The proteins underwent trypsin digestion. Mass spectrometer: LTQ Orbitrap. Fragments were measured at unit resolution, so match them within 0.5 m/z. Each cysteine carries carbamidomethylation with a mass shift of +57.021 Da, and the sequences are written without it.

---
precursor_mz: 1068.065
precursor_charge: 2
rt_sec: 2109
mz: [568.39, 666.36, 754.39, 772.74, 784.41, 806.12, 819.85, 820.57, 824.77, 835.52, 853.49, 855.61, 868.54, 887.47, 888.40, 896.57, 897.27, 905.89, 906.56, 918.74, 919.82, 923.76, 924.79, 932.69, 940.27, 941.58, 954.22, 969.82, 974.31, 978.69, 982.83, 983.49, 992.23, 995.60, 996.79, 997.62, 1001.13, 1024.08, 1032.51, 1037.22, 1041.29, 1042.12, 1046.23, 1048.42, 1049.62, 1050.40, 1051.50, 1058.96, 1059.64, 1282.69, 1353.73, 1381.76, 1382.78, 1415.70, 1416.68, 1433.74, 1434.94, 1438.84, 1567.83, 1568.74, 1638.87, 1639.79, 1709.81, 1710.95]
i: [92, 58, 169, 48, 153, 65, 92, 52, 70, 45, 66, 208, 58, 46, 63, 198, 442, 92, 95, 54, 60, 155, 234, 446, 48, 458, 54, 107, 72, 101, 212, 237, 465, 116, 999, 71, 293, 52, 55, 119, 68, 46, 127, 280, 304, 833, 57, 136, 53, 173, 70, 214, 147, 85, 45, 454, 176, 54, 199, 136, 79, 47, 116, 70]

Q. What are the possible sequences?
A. AASLGSSQPSR[Label:13C(6)]PHVGEAATATK[Label:13C(6)] (near certain, 99%)

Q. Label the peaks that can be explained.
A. 568.39 (y6+) | 754.39 (y8+) | 784.41 (b16++) | 835.52 (y9-H2O+) | 853.49 (y9+) | 855.61 (b18++) | 897.27 (y18++) | 941.58 (b20++) | 992.23 (b21++) | 996.79 (y20++) | 1032.51 (y21++) | 1048.42 (b11+) | 1058.96 (precursor-H2O++) | 1282.69 (b13+) | 1353.73 (a14+) | 1381.76 (b14+) | 1382.78 (b14+ isotope) | 1415.70 (y14-H2O+) | 1433.74 (y14+) | 1434.94 (y14+ isotope) | 1438.84 (b15+) | 1567.83 (b16+) | 1568.74 (b16+ isotope) | 1638.87 (b17+) | 1639.79 (b17+ isotope) | 1709.81 (b18+) | 1710.95 (b18+ isotope)